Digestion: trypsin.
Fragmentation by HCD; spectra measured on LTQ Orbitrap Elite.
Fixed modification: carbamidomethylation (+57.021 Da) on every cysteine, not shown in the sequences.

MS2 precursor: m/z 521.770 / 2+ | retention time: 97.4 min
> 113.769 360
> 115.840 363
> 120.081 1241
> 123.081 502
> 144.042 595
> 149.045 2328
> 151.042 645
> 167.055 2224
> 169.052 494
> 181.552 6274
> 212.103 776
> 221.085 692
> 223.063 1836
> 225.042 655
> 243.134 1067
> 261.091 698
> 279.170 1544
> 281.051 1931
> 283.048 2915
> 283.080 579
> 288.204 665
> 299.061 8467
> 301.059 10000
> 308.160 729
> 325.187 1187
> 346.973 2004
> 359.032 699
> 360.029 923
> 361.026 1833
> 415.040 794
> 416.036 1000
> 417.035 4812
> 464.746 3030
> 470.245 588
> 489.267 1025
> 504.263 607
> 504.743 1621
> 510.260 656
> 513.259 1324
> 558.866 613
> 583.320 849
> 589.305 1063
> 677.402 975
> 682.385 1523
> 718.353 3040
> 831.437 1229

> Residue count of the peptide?
Its length is 8 residues.

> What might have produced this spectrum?
1. NPLEDWLR: 0.98

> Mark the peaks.
- 288.204: y2 +LR
- 589.305: y4 +DW
- 718.353: y5 +E
- 831.437: y6 +L
- 464.746: y7^2+ +P
- 212.103: b2 +NP
- 325.187: b3 +L
- 308.160: b3-17
- 513.259: parent-17^2+

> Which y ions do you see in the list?
y2, y4, y5, y6 and y7.

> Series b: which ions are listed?
b2 and b3.

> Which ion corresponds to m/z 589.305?
That's y4 at m/z 589.305, in other words the last 4 residues (DWLR), charge 1+.

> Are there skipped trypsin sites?
Zero missed sites.